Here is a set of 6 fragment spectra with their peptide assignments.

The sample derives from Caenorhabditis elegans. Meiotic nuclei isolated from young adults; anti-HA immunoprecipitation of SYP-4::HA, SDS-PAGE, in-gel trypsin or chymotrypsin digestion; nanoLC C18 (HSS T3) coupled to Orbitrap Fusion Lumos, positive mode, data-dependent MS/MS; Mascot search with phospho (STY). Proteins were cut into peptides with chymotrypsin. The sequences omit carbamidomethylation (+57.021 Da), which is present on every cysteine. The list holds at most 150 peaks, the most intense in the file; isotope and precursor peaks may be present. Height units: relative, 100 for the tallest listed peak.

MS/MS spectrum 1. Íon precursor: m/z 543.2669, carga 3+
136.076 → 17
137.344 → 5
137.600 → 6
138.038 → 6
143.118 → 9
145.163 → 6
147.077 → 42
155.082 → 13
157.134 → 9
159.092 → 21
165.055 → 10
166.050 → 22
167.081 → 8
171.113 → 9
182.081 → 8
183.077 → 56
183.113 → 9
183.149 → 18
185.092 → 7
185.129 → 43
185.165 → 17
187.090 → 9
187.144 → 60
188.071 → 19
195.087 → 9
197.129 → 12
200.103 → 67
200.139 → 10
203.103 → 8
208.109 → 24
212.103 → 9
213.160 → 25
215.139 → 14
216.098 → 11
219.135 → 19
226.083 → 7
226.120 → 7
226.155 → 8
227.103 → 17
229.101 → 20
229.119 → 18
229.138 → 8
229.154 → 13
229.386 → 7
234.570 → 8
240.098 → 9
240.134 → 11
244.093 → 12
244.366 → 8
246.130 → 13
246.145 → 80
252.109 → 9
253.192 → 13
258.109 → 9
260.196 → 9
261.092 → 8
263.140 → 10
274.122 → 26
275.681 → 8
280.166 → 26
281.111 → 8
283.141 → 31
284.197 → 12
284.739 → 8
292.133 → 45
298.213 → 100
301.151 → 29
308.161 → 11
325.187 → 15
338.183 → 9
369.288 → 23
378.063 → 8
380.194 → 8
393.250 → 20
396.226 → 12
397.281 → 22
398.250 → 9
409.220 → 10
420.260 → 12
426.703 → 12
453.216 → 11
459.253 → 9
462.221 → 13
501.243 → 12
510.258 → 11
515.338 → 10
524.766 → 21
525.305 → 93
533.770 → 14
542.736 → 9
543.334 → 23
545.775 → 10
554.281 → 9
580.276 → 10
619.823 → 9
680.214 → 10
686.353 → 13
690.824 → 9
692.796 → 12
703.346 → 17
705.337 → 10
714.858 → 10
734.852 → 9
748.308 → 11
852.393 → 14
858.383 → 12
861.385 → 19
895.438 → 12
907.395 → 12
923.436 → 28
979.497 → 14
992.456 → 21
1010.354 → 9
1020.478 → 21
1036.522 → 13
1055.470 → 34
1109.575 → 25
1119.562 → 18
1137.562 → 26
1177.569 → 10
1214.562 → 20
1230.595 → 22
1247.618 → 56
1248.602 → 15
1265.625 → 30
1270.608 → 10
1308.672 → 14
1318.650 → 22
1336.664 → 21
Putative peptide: AQTIGHLDRDASACI
Confidence: 99%
Other contenders: nothing close
Modified residues: only the fixed ones | Formula: C66H110N22O24S | Theoretical neutral mass: 1626.7784 Da | Protein: Glutamate dehydrogenase (gdh-1, Q23621) | Position in protein: 219-233 | Order not fixed by the main ion series: A1-Q2, G5-H6, D8-D10, A11-S12, C14-I15
Assigned peaks: 292.133: y2; 907.395: y8; 1020.478: y9; 1214.562: y11; 200.103: b2; 301.151: b3; 554.281: b10(2+); 1265.625: b12; 1336.664: b13; 274.122: y2-H2O; 183.077: b2-NH3; 283.141: b3-H2O; 396.226: b4-H2O; 1247.618: b12-H2O; 1248.602: b12-NH3; 1318.650: b13-H2O; 1308.672: a13; 409.220: TIGH internal

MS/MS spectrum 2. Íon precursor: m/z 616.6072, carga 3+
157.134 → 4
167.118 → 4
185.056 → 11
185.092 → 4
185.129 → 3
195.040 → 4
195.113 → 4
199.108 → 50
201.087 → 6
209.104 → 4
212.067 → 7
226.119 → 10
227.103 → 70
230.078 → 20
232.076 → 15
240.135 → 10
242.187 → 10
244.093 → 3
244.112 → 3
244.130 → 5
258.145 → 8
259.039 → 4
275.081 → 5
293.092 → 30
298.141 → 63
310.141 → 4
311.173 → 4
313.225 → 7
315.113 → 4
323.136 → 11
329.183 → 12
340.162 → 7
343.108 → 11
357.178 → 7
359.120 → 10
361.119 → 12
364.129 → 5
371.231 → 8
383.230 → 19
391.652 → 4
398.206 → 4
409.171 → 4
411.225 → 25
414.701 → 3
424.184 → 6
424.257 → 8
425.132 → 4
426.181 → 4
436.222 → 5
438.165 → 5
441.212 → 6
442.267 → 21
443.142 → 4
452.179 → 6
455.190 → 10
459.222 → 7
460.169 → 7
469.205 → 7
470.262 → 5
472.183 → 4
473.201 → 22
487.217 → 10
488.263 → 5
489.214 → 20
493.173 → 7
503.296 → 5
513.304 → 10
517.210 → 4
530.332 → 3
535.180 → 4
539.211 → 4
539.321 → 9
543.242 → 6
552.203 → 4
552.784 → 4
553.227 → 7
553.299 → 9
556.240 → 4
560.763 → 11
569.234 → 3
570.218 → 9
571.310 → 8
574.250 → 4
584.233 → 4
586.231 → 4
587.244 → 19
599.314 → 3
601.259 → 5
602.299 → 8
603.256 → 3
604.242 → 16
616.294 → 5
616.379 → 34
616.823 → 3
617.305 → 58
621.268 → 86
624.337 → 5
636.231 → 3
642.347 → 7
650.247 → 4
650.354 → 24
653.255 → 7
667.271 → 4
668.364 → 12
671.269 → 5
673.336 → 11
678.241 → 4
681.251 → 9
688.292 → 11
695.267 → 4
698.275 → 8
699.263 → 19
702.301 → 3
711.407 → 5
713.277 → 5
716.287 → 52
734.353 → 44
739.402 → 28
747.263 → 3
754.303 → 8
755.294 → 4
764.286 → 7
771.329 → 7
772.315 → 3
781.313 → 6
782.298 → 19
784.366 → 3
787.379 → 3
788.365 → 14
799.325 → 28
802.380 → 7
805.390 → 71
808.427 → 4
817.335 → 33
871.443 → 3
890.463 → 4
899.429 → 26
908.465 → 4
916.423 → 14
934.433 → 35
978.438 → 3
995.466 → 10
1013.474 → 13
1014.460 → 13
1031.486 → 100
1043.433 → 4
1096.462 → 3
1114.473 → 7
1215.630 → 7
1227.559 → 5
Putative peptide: DNKDNETPEAIKEACN
Confidence: 99%
Other contenders: nothing close
Modified residues: only the fixed ones | Formula: C73H118N22O32S | Theoretical neutral mass: 1846.8003 Da | Protein: Heat shock protein hsp-6 (hsp-6, P11141) | Position in protein: 602-617 | Order not fixed by the main ion series: D1-N2, K3-D4, C15-N16
Assigned peaks: 293.092: y2; 364.129: y3; 493.173: y4; 621.268: y5; 734.353: y6; 805.390: y7; 934.433: y8; 1031.486: y9; 230.078: b2; 473.201: b4; 587.244: b5; 716.287: b6; 817.335: b7; 409.171: b7(2+); 1043.433: b9; 1114.473: b10; 1227.559: b11; 275.081: y2-H2O; 603.256: y5-H2O; 604.242: y5-NH3; 787.379: y7-H2O; 788.365: y7-NH3; 916.423: y8-H2O; 1013.474: y9-H2O; 1014.460: y9-NH3; 212.067: b2-H2O; 340.162: b3-H2O; 455.190: b4-H2O; 569.234: b5-H2O; 570.218: b5-NH3; 698.275: b6-H2O; 699.263: b6-NH3; 799.325: b7-H2O; 1096.462: b10-H2O; 688.292: a6; 157.134: AI-CO internal; 185.129: AI internal; 199.108: TP internal; 201.087: EA internal; 227.103: PE internal; 232.076: AC internal; 240.135: KE-H2O internal; 242.187: IK internal; 244.093: NE internal; 244.130: KD internal; 258.145: KE internal; 298.141: PEA internal; 311.173: KEA-H2O internal; 313.225: AIK internal; 329.183: KEA internal; 343.108: EAC-H2O internal; 359.120: DNE internal; 361.119: EAC internal; 371.231: IKE internal; 411.225: PEAI internal; 442.267: EAIK internal; 460.169: DNET internal; 487.217: KDNE internal; 489.214: KEAC internal; 539.321: PEAIK internal; 668.364: PEAIKE internal

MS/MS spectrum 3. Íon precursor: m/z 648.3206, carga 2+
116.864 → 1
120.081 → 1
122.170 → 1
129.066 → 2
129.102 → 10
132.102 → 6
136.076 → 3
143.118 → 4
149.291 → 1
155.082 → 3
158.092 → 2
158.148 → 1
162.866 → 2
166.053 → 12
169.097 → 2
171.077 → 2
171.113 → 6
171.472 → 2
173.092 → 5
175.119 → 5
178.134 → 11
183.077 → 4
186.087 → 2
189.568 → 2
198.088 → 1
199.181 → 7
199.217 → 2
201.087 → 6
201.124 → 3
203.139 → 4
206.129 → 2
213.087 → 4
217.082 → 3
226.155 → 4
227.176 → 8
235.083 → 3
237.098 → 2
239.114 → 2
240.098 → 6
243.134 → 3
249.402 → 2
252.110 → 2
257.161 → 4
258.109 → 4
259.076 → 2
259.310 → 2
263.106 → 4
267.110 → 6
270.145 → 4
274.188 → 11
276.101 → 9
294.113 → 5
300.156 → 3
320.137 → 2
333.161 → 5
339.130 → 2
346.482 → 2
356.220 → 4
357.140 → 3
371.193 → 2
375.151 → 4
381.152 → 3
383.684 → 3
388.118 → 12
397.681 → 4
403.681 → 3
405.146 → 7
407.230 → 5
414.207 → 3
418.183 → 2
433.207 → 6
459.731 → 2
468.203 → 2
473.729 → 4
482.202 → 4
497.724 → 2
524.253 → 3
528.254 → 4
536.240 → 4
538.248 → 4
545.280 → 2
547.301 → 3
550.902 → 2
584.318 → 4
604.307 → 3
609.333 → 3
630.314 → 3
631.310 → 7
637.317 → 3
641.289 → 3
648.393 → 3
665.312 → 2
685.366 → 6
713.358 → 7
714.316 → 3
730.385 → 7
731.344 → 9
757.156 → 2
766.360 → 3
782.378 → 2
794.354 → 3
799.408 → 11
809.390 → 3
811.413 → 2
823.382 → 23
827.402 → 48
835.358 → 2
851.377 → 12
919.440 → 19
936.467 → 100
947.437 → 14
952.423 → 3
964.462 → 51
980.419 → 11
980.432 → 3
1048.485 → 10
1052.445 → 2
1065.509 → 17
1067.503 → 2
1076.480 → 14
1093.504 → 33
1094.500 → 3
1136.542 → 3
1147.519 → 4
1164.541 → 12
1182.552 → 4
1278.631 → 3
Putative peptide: LGEQRENHEAL
Confidence: 99%
Other contenders: nothing close
Modified residues: none | Formula: C53H86N18O20 | Theoretical neutral mass: 1294.6266 Da | Protein: Lysosome-Related Organelle protein (lro-1, Q23179) | Position in protein: 225-235 | Order not fixed by the main ion series: Q4-R5
Assigned peaks: 132.102: y1; 203.139: y2; 1182.552: y10; 171.113: b2; 300.156: b3; 584.318: b5; 713.358: b6; 827.402: b7; 414.207: b7(2+); 964.462: b8; 1093.504: b9; 1164.541: b10; 809.390: b7-H2O; 947.437: b8-NH3; 473.729: b8-H2O(2+); 1076.480: b9-NH3; 538.248: b9-H2O(2+); 1147.519: b10-NH3; 143.118: a2; 685.366: a6; 799.408: a7; 936.467: a8; 1065.509: a9; 1136.542: a10; 381.152: ENH internal; 528.254: QREN internal; 1094.500: b9+i

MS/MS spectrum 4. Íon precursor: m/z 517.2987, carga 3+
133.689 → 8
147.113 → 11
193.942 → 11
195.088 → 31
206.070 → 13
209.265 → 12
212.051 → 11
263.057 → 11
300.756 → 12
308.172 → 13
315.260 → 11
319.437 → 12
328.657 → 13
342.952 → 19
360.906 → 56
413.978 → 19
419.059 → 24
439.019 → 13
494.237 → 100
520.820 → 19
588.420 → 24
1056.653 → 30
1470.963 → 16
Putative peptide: HGIADPNEKGKKKK
Confidence: 90%
Other contenders: nothing close
Modified residues: none | Formula: C67H116N22O20 | Theoretical neutral mass: 1548.8736 Da | Protein: Elongation factor G, mitochondrial (gfm-1, Q9XV52) | Position in protein: 736-749 | Order not fixed by the main ion series: H1-G2, A4-D5, P6-K9, G10-K13
Assigned peaks: 147.113: y1; 588.420: y5; 1056.653: y9; 195.088: b2; 308.172: b3; 494.237: b5

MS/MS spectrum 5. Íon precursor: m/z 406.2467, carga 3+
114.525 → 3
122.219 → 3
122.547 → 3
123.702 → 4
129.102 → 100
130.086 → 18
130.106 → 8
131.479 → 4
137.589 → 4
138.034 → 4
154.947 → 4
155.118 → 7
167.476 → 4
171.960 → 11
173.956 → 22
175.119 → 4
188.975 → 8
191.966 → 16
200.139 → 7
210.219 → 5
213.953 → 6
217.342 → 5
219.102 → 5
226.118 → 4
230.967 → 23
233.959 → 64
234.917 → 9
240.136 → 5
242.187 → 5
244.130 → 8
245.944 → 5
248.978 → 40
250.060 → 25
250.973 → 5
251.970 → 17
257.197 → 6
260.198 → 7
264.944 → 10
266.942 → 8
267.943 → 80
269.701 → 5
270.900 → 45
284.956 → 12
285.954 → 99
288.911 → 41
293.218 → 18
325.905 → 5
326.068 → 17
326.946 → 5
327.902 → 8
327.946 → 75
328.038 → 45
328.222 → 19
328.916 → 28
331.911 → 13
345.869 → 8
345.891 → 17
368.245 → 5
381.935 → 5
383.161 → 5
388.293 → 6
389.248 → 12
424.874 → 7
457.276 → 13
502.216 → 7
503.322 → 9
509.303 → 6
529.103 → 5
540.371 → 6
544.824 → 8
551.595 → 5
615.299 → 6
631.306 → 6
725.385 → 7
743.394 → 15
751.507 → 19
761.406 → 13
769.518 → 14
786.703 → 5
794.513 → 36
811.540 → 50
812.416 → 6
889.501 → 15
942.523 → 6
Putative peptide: KAKKEEDKLK
Confidence: 90%
Other contenders: nothing close
Modified residues: none | Formula: C53H97N15O17 | Theoretical neutral mass: 1215.7187 Da | Protein: Pescadillo homolog (lpd-7, Q95Y89) | Position in protein: 96-105 | Order not fixed by the main ion series: L9-K10
Assigned peaks: 260.198: y2; 388.293: y3; 503.322: y4; 761.406: y6; 889.501: y7; 509.303: y8(2+); 544.824: y9(2+); 200.139: b2; 129.102: y1-H2O; 130.086: y1-NH3; 242.187: y2-H2O; 743.394: y6-H2O; 812.416: b7-NH3; 130.106: y1-H2O+i

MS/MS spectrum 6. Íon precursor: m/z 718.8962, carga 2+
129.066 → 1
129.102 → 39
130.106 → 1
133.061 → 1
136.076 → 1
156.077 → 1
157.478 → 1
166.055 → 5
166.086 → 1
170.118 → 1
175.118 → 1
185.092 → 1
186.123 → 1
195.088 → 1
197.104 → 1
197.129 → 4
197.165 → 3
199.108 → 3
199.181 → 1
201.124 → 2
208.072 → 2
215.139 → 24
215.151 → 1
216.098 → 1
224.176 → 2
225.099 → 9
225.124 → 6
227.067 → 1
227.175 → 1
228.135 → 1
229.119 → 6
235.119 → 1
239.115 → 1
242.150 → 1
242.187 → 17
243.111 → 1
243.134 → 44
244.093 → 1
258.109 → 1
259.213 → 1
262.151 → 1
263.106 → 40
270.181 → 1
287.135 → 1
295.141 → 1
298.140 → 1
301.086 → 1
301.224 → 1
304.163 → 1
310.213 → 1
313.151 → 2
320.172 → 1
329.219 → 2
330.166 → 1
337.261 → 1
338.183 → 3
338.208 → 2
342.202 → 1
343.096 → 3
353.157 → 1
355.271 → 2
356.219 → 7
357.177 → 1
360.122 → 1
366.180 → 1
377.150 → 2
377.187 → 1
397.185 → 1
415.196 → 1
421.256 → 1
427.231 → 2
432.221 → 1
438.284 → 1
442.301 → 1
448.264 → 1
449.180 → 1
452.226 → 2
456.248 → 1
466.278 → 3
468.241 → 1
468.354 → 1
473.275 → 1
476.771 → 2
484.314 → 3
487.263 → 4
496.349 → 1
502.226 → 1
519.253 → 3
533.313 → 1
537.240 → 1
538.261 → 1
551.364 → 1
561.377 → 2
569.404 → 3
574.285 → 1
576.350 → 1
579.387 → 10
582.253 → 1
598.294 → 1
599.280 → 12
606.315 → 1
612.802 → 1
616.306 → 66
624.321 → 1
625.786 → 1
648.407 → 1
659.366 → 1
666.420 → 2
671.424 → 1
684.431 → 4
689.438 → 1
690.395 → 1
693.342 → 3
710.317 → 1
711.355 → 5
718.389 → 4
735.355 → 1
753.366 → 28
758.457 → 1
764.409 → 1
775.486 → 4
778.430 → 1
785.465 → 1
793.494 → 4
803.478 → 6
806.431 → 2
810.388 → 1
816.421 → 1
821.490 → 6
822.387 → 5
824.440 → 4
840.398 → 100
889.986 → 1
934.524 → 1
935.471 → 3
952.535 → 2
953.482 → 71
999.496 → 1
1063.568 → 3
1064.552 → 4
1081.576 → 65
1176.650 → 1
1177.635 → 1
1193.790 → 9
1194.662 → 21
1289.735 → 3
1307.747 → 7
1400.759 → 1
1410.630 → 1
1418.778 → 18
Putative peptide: ELIKISHPSQRE
Confidence: 99%
Other contenders: nothing close
Modified residues: none | Formula: C62H105N19O20 | Theoretical neutral mass: 1435.7783 Da | Protein: Acetyl-CoA hydrolase (acer-1, Q18599) | Position in protein: 443-454 | Order not fixed by the main ion series: none
Assigned peaks: 304.163: y2; 432.221: y3; 519.253: y4; 616.306: y5; 753.366: y6; 377.187: y6(2+); 840.398: y7; 953.482: y8; 1081.576: y9; 1194.662: y10; 1307.747: y11; 243.134: b2; 356.219: b3; 484.314: b4; 684.431: b6; 821.490: b7; 1289.735: b11; 287.135: y2-NH3; 415.196: y3-NH3; 502.226: y4-NH3; 598.294: y5-H2O; 599.280: y5-NH3; 735.355: y6-H2O; 822.387: y7-H2O; 935.471: y8-H2O; 468.241: y8-H2O(2+); 1063.568: y9-H2O; 1064.552: y9-NH3; 1176.650: y10-H2O; 1177.635: y10-NH3; 225.124: b2-H2O; 338.208: b3-H2O; 579.387: b5-H2O; 666.420: b6-H2O; 803.478: b7-H2O; 215.139: a2; 793.494: a7; 185.092: PS internal; 197.104: SH-CO internal; 199.181: LI-CO internal; 201.124: IS internal; 216.098: SQ internal; 225.099: SH internal; 227.175: LI internal; 235.119: HP internal; 242.187: IK internal; 295.141: PSQ-H2O internal; 313.151: PSQ internal; 320.172: ISH-H2O internal; 329.219: KIS internal; 338.183: ISH internal; 355.271: LIK internal; 442.301: IKIS internal; 466.278: KISH internal; 468.354: LIKI internal